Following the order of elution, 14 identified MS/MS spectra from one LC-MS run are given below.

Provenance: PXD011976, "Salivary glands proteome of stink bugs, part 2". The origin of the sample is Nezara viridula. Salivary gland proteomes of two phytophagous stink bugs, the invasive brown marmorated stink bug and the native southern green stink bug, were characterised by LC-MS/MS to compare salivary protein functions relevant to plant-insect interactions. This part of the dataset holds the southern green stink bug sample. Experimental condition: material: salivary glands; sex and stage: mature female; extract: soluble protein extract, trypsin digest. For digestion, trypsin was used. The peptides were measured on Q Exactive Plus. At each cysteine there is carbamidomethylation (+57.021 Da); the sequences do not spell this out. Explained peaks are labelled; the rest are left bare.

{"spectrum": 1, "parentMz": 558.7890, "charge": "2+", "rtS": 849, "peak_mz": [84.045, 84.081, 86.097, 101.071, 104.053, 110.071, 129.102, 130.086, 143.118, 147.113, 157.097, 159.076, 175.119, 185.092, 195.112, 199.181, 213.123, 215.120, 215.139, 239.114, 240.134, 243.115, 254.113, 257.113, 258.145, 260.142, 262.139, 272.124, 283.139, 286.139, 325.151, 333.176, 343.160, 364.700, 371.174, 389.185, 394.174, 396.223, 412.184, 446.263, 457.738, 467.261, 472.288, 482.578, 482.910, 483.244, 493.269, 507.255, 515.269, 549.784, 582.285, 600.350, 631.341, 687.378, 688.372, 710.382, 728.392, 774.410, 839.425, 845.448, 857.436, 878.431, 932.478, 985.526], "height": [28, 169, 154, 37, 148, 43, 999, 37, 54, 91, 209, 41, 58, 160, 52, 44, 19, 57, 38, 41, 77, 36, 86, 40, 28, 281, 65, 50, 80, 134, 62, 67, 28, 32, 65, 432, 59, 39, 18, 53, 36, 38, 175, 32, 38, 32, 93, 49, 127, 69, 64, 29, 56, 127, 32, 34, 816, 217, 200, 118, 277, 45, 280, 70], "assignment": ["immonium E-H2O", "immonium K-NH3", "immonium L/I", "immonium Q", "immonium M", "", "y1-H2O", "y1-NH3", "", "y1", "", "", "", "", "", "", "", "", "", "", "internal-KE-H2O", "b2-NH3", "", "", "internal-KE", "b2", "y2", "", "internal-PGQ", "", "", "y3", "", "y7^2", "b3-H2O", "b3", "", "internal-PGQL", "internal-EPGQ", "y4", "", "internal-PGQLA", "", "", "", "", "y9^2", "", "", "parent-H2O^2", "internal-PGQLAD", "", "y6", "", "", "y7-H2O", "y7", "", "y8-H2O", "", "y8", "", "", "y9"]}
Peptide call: MKEPGQLADK, almost certain
PTMs: none | Precursor neutral mass: 1115.563 Da

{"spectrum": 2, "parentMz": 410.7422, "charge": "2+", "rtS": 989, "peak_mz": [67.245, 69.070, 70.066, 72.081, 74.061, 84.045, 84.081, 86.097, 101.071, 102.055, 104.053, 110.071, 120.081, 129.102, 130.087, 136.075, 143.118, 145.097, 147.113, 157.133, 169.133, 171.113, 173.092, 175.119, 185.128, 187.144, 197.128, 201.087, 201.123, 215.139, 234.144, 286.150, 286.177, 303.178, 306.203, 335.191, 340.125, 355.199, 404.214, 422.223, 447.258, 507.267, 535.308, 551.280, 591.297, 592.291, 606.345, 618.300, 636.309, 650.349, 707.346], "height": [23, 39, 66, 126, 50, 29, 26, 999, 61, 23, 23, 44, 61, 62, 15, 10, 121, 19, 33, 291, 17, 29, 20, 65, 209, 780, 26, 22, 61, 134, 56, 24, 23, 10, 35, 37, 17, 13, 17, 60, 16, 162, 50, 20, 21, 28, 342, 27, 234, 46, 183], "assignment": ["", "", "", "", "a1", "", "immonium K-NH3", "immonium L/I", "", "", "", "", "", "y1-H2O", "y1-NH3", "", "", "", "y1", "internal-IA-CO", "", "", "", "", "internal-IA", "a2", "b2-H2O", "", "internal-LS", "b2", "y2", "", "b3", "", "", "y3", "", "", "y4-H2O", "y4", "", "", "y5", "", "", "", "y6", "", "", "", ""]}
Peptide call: TIALSTSK, almost certain
PTMs: none | Precursor neutral mass: 819.470 Da

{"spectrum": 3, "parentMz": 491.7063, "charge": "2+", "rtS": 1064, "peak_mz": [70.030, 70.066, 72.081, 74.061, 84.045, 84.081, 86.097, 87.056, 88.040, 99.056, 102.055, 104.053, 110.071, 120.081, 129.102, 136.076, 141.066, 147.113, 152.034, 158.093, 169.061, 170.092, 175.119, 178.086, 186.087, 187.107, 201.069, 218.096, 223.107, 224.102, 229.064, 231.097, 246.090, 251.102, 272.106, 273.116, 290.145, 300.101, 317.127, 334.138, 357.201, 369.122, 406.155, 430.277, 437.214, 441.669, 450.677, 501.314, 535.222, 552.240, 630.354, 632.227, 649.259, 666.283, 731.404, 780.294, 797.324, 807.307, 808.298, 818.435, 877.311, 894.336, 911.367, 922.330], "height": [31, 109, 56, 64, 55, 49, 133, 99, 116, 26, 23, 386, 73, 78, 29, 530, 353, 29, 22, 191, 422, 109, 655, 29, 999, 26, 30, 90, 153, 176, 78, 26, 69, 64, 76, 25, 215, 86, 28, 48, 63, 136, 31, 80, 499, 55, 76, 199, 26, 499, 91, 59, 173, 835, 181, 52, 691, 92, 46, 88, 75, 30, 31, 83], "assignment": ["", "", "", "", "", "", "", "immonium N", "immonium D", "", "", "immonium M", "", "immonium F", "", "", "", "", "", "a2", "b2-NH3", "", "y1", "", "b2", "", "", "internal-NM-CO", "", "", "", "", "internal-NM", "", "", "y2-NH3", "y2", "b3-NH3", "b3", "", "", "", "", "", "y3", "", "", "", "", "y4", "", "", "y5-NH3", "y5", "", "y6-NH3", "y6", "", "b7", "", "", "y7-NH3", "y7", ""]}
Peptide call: ANMNDFDR, almost certain
PTMs: none | Precursor neutral mass: 981.398 Da

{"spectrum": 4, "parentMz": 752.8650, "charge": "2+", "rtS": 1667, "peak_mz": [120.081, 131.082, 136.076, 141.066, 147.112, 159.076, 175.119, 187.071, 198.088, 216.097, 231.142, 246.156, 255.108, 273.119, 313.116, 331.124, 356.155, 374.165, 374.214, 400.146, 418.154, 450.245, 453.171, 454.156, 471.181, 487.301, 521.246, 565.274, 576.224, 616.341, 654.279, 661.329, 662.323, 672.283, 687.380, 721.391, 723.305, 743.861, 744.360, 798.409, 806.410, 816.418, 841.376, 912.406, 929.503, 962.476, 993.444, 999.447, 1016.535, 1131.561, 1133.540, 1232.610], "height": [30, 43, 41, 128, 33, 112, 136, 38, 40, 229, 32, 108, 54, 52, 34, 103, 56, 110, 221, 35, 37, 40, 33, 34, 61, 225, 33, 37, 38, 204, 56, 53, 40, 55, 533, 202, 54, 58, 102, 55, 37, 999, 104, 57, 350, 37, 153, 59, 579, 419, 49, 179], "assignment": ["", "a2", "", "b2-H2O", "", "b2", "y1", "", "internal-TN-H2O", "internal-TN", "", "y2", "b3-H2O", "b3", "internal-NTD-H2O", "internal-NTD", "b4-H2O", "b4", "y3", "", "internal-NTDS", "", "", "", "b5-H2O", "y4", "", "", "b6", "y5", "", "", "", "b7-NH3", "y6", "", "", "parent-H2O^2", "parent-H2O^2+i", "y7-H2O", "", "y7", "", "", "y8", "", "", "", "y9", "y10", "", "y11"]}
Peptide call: GTNTDSIEAEIQAR, almost certain
PTMs: none | Precursor neutral mass: 1503.715 Da
Further peaks fit a co-eluting peptide: GTEPPRPAPDNQSAFEDFQR (3+), giving y3 450.25, y4 565.27, b8 806.41, y6 841.38, y8 999.45

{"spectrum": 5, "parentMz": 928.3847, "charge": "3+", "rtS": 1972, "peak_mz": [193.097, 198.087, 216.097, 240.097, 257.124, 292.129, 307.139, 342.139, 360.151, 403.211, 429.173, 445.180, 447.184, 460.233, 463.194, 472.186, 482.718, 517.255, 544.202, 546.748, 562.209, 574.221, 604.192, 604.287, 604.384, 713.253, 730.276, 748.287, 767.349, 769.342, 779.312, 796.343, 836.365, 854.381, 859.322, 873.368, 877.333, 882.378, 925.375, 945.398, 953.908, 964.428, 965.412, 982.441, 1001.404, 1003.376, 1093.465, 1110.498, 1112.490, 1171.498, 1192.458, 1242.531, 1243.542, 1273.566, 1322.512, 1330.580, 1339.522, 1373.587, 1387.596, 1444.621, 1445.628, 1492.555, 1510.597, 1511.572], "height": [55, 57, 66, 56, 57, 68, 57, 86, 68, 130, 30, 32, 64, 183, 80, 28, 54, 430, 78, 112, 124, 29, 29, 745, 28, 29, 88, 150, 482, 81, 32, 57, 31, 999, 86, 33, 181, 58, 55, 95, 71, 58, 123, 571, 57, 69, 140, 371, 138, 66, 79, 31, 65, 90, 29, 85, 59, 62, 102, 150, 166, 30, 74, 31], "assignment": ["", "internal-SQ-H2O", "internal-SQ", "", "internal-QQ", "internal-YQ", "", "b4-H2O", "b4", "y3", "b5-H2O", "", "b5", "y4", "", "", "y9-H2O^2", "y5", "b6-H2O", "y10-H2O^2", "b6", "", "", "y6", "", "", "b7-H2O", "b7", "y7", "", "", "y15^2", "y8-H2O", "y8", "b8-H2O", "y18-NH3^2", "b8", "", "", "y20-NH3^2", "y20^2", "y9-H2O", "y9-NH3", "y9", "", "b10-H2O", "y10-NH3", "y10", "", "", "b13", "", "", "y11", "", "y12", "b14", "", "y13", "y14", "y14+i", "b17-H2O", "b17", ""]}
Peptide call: SGSQSDWEGSGGGFGGGYQQSYSGGPMR, almost certain
PTMs: none | Precursor neutral mass: 2782.132 Da

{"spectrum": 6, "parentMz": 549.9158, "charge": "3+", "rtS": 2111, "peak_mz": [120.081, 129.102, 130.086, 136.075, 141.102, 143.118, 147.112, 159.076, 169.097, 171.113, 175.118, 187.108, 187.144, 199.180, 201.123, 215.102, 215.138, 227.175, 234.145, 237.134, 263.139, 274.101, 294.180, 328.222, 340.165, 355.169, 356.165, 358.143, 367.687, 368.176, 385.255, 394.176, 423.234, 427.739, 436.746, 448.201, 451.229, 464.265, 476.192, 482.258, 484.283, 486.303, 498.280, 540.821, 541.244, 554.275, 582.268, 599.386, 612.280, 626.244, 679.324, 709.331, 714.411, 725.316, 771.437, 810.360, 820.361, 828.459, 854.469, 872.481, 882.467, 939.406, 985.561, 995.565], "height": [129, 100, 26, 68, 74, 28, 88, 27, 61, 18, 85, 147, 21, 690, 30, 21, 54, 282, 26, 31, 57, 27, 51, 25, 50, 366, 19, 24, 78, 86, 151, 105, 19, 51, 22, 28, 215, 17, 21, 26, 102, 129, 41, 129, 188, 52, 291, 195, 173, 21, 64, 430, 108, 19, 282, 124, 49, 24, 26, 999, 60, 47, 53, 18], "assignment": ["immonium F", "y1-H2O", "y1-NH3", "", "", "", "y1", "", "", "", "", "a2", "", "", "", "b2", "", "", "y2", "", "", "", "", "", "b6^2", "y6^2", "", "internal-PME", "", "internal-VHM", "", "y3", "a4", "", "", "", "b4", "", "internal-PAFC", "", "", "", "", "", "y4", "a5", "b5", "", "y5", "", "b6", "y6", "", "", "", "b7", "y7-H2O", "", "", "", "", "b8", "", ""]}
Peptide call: DVVHMPMEPAFCSK, almost certain
PTMs: only the fixed ones | Precursor neutral mass: 1646.726 Da
Further peaks fit a co-eluting peptide: LLTGDLTPLR (2+), giving y1 175.12, b2 227.18, b3 328.22, y3 385.26, y4 486.30, y5 599.39, y6 714.41, y7 771.44, y8 872.48, y9 985.56

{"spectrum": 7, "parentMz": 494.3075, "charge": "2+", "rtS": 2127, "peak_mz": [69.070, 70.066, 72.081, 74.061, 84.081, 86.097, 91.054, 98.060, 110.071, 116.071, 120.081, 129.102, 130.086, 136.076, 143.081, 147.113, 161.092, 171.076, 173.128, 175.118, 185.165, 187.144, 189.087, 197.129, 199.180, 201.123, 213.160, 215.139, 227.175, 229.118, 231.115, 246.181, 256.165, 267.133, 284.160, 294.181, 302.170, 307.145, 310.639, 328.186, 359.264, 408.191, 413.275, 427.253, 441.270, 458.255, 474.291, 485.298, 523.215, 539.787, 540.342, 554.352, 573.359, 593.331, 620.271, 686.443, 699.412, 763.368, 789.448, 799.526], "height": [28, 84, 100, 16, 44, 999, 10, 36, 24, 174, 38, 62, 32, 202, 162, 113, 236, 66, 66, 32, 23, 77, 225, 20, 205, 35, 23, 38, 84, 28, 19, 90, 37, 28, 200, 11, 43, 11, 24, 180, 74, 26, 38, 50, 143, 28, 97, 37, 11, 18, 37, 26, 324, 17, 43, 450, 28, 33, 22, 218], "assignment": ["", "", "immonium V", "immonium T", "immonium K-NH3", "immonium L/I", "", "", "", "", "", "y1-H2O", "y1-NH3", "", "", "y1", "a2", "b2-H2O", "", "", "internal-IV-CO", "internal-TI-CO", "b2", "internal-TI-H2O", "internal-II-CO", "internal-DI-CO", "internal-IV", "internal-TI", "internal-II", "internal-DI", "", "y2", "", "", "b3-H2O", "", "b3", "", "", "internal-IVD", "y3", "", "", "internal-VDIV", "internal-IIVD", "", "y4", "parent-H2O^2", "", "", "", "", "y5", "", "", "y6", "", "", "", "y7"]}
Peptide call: STIIVDIVK, almost certain
PTMs: none | Precursor neutral mass: 986.600 Da

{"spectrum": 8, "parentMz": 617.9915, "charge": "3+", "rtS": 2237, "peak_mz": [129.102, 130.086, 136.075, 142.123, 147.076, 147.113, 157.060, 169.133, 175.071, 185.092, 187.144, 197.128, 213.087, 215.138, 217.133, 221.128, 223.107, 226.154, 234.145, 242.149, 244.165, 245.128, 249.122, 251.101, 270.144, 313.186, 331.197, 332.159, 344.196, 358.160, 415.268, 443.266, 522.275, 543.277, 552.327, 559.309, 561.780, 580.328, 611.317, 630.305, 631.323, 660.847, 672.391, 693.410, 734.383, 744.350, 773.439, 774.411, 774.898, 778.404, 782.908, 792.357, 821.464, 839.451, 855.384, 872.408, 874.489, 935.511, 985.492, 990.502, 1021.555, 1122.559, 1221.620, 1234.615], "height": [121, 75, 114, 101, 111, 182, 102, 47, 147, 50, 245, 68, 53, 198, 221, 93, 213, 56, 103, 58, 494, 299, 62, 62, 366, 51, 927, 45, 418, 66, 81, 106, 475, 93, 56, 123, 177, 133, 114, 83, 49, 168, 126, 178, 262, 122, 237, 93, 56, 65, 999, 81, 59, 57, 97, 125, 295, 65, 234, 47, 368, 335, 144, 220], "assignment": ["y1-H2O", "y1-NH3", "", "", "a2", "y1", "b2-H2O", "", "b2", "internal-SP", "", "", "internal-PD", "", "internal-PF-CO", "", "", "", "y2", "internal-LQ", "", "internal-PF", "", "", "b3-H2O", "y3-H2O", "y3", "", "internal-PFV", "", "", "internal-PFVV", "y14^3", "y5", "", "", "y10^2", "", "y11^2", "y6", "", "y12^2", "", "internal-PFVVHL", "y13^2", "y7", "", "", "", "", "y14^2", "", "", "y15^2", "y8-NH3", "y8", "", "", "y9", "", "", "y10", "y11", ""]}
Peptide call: SSLPFVVHLQNSPDPSK, almost certain
PTMs: none | Precursor neutral mass: 1850.953 Da
Further peaks fit a co-eluting peptide: LTFTTLTVDPK (2+), giving b2 215.14, y2 244.17, y5 559.31, y6 672.39, y7 773.44, y8 874.49, y9 1021.56

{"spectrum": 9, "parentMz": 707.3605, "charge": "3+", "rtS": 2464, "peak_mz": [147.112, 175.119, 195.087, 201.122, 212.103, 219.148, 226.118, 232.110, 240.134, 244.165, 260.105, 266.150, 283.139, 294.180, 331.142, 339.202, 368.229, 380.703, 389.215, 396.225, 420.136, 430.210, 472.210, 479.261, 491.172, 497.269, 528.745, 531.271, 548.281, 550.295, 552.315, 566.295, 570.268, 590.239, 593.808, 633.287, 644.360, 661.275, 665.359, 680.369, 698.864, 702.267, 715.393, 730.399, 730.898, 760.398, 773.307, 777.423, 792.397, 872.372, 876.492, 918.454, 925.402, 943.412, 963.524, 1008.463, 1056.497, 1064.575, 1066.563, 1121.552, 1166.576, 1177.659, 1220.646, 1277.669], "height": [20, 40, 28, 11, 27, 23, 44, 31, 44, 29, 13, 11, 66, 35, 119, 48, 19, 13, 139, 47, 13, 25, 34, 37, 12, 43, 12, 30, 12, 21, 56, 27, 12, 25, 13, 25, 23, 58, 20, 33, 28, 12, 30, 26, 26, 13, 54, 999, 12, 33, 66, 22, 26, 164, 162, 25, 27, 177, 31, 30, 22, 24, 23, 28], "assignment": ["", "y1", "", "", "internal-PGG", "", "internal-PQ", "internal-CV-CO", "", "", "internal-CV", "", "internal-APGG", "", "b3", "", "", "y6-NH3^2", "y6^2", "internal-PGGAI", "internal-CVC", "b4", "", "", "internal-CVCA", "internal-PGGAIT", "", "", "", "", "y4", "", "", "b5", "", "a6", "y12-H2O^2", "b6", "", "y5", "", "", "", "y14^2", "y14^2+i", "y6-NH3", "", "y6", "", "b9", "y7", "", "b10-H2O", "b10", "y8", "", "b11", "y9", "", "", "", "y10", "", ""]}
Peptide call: GICVCAPGGAITSVPQYTLR, almost certain
PTMs: only the fixed ones | Precursor neutral mass: 2119.060 Da

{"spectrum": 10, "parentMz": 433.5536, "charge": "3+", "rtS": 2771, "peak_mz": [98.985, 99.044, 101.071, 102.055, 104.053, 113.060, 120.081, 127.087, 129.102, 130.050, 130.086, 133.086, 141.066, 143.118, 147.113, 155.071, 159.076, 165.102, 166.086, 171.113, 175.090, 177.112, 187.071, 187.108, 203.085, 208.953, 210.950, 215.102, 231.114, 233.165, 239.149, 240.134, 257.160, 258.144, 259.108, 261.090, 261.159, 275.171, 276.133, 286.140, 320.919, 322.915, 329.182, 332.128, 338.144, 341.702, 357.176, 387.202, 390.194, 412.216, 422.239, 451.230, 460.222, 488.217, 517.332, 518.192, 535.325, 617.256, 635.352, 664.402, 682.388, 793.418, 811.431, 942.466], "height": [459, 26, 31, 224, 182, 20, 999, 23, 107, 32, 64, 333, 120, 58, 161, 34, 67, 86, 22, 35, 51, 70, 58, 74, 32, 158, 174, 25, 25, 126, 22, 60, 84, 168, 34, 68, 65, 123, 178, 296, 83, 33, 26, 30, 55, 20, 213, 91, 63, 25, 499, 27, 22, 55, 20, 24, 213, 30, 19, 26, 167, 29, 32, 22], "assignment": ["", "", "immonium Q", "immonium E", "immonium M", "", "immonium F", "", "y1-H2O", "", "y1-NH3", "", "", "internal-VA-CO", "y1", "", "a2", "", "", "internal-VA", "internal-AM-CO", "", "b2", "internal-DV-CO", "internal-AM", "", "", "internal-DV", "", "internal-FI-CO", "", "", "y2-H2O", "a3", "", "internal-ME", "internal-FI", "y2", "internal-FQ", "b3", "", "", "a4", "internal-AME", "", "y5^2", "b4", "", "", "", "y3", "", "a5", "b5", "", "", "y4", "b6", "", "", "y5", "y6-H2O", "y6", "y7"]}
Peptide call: ADVAMEFIFQK, almost certain
PTMs: none | Precursor neutral mass: 1297.639 Da

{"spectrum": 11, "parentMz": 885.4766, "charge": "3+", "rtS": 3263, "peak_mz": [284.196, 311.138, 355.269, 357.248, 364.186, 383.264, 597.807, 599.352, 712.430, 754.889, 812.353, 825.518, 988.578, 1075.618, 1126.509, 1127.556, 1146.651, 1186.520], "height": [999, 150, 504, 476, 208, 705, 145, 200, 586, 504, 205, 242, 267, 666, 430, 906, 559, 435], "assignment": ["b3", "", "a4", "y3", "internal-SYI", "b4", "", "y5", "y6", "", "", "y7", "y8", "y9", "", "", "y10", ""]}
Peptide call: LGLVPEGQASGNASNLASYILNQPIK, highly likely
PTMs: none | Precursor neutral mass: 2653.408 Da

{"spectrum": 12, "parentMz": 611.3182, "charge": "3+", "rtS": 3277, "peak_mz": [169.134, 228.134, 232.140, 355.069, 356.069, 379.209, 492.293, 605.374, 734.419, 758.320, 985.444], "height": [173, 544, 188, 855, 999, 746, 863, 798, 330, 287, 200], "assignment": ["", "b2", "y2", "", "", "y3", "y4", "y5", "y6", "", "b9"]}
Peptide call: LNPVTTDEDLEILFGR, highly likely
PTMs: none | Precursor neutral mass: 1830.933 Da

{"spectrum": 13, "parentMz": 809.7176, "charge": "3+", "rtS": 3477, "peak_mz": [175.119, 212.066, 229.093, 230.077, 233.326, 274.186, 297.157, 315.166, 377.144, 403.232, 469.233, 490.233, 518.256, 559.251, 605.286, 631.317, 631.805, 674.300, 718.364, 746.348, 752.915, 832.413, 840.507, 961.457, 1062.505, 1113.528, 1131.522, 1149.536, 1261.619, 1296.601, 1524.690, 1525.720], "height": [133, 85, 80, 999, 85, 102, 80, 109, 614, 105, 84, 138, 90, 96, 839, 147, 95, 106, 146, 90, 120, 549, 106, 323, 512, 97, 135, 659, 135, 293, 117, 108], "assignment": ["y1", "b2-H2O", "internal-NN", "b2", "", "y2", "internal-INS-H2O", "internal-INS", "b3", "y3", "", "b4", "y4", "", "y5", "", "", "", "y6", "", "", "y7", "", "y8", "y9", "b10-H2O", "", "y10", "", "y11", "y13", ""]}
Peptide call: DNFINSIVNNFSTENISDEVR, almost certain
PTMs: none | Precursor neutral mass: 2426.131 Da

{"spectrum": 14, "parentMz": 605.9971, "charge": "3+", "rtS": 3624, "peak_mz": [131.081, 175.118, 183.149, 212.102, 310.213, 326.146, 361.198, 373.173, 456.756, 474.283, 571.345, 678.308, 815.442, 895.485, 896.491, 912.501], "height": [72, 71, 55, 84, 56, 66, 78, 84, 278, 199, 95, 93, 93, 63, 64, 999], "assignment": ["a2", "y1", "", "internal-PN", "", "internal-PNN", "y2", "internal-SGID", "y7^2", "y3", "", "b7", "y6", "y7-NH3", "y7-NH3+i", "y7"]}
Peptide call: SAFSGIDLLPNNILWR, highly likely
PTMs: none | Precursor neutral mass: 1814.969 Da